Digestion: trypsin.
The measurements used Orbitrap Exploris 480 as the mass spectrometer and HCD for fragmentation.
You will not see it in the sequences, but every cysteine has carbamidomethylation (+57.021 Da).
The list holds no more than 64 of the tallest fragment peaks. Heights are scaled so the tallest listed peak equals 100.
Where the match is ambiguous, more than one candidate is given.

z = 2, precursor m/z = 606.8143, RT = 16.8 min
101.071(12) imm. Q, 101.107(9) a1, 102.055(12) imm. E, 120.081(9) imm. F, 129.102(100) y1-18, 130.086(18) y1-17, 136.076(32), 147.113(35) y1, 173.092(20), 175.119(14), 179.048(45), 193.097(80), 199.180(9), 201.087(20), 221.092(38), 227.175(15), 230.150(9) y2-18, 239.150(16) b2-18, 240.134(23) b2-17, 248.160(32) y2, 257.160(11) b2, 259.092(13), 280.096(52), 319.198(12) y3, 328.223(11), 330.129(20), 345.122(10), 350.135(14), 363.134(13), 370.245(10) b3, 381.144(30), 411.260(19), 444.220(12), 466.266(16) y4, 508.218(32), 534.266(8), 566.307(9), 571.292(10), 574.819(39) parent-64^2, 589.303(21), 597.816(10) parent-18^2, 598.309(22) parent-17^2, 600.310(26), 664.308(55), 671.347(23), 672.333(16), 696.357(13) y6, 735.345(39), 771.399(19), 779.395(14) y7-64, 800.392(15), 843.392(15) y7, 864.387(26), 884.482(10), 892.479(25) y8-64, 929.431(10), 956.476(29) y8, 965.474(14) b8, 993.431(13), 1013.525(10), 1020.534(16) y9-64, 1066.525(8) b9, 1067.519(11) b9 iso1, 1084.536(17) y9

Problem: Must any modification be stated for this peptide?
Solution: Yes, the peptide bears oxidation on M4.

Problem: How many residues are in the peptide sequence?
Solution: Its length is 10 residues.

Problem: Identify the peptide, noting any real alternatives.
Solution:
* KQIM[Oxidation]TEFATK, highly likely